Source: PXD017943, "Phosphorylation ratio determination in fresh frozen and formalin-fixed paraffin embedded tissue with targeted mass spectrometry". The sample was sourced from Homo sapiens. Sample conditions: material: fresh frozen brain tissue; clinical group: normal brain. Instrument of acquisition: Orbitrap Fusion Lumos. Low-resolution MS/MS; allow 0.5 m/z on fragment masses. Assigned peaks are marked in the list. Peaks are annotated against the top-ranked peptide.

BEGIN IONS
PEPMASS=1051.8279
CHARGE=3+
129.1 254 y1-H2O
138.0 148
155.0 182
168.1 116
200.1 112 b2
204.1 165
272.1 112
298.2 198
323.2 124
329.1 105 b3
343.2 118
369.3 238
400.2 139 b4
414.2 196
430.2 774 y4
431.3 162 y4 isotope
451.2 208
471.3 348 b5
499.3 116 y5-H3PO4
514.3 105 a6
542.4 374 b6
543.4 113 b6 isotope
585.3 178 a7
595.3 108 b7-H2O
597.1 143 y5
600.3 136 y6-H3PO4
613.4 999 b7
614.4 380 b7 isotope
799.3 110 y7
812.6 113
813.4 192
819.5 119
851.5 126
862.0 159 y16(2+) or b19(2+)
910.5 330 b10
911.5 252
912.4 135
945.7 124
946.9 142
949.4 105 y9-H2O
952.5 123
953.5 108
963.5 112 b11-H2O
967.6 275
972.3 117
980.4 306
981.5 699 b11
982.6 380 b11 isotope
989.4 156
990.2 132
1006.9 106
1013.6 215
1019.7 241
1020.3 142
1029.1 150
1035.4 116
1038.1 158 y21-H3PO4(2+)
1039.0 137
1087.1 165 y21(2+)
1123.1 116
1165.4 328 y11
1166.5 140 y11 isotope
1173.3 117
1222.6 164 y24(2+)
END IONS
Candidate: KAEAAAAPTVAPGPAQPGHVS[Phospho]PTPATTS[Phospho]PGEK
Posterior probability: 0.90
Alternatives: KAEAAAAPTVAPGPAQPGHVSPT[Phospho]PATTS[Phospho]PGEK, 0.05
The peaks do not settle the modification site.
Formula: C130H211N37O50P2
Theoretical neutral mass: 3152.4581 Da
Cleavages seen: 13 of 31
Protein: Numb-like protein (NUMBL, Q9Y6R0)
Taxon: Homo sapiens
Residues whose order the peaks leave open: K1-A2, T9-V10, P12-S21, P22-A25, P29-K32